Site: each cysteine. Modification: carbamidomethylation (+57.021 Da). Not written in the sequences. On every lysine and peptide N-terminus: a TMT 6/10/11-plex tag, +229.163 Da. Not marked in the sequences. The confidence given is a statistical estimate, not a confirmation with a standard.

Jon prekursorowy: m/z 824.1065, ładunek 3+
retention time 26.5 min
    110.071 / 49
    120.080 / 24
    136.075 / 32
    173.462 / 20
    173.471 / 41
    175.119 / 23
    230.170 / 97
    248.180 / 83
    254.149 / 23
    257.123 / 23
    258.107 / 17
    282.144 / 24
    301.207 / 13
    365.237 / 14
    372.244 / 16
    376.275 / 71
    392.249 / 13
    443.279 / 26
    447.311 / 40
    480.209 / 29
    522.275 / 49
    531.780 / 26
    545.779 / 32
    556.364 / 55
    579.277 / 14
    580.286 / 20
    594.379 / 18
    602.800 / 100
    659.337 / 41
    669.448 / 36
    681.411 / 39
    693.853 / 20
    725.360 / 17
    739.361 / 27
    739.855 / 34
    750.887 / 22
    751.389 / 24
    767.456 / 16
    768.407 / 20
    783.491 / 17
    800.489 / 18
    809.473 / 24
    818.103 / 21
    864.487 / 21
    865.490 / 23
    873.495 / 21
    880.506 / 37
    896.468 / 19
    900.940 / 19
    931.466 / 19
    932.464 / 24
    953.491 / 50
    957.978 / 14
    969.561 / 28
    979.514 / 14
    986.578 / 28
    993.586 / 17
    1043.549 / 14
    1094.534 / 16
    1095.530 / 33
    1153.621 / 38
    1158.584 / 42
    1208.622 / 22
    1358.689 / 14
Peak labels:
- y1+ +K, 376.28
- y2+ +A, 447.31
- y3+ +F, 594.38
- y4+ +S, 681.41
- y5+ +Q, 809.47
- y6+ +A, 880.51
- y7+ +L, 993.59
- y8+ +C, 1153.62
- b4+, 768.41
- b5+ +Q, 896.47
- b6+ +G, 953.49
- b7++ +H, 545.78
- b8++ +N, 602.80
- b9++ +I, 659.34
- b10++ +C, 739.36
- y11-NH3++, 750.89
- a1+, 365.24
- p-H2O+++, 818.10
- immonium H, 110.07
- immonium F, 120.08
- immonium Y, 136.08
- intact tag, 230.17
- y11-NH3++ isotope, 751.39
ID: YFVEQGHNICLAQSFAK [90%]
Chemical formula: C107[13C]8H174N26[15N]2O30S; Theoretical neutral mass: 2469.2880 Da; Protein: Aspartate aminotransferase (CTHT_0000600, G0RYU4); Protein positions: 254-270; Protein's organism: Chaetomium thermophilum; Observed mass: 2469.298 Da

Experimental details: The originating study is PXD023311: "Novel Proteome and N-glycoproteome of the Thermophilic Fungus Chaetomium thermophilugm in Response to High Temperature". The sample derives from Thermochaetoides thermophila. Cleaved with trypsin. Fragmentation was carried out by HCD, with Q Exactive Plus as the instrument.